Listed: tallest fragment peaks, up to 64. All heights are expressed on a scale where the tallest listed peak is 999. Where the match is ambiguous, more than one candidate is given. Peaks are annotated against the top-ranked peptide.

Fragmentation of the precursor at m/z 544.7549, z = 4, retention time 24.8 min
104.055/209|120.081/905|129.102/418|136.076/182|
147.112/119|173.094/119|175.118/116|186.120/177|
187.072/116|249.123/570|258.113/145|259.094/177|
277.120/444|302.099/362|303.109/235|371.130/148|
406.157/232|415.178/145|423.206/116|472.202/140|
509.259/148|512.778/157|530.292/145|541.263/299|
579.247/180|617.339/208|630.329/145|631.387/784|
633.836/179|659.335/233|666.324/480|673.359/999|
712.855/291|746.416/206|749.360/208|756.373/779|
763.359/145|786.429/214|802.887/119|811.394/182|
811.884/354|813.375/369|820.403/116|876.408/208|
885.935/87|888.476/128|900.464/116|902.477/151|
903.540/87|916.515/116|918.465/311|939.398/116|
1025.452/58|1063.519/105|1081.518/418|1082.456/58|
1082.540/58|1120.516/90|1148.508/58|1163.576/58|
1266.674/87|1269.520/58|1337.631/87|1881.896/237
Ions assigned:
| m/z | ion |
|---|---|
| 147.11 | y1 +K |
| 631.39 | y5 |
| 746.42 | y6 +D |
| 918.47 | y8 +GD |
| 1081.52 | y9 +Y |
| 541.26 | y9^2 |
| 633.84 | y11^2 +GK |
| 712.86 | y13^2 +SA |
| 756.37 | y14^2 +S |
| 820.40 | y15^2 +Q |
| 885.94 | y16^2 +M |
| 277.12 | b2 +FE |
| 406.16 | b3 +E |
| 129.10 | y1-H2O |
| 173.09 | y3-NH3^2 |
| 900.46 | y8-H2O |
| 1063.52 | y9-H2O |
| 811.39 | y15-H2O^2 |
| 811.88 | y15-NH3^2 |
| 1881.90 | y17-H2O |
| 249.12 | a2 |
| 259.09 | int(EE) |
| 104.06 | imm M |
| 120.08 | imm F |
| 136.08 | imm Y |
First choice: FEEMQSSAGKYGDDLRNTK (confidence 0.99)
Mods: none | Chemical formula: C91H142N26O34S | Theoretical neutral mass: 2174.9902 Da | Mass error: +0.1 ppm | Cleavages seen: 11 of 18 | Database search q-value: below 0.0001 | Measured neutral mass: 2174.990 Da | Order not shown by the fragments: F1-E2, S7-A8, G9-K10, G12-D13, L15-T18

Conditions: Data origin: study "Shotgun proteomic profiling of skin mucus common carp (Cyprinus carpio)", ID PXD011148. The analysed material came from Cyprinus carpio. Sample conditions: material: skin mucus; treatment: Ichthyophthirius multifiliis exposure by cohabitation; time: 1 day post-exposure; group: exposed 1 day. Protease: trypsin. The instrument used was TripleTOF 5600.